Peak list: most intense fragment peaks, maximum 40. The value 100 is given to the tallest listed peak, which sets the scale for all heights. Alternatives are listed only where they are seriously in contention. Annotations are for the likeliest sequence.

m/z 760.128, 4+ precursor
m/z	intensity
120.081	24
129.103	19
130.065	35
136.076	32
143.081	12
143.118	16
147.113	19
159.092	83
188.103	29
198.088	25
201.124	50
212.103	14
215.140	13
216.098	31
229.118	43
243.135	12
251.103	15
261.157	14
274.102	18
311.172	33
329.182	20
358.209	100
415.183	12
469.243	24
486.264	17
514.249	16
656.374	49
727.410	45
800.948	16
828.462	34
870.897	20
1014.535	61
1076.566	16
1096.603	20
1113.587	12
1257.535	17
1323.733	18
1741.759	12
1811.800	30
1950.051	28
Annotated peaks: y3 358.21, imm W 159.09, y9 1014.54, a2 201.12, y6 656.37, y7 727.41, b2 229.12, y8 828.46, imm Y 136.08, b17 1811.80, y4-17 469.24, b16(2+) 870.90, y1-18 129.10, y1 147.11, SAD internal 274.10, b11 1257.54, y4 486.26, b5 514.25, y2 261.16, PN internal 212.10, y10 1113.59, b4 415.18
ID: VEEGVVYNHDDPISADAIVWTAGIQPNK, 0.99
Modified residues: none | Molecular formula: C135H205N35O45 | Calculated mass: 3036.4829 Da | Backbone bonds with an ion: 15 of 27 | From protein: NADH dehydrogenase-like protein YutJ (yutJ, O32117) | Protein positions: 210-237 | Measured neutral mass: 3036.483 Da

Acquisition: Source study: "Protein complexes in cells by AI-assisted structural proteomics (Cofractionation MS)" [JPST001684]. Source species: Bacillus subtilis subsp. subtilis str. 168. Experimental condition: strain: 168. Protease for the digest: trypsin. Run on Q Exactive.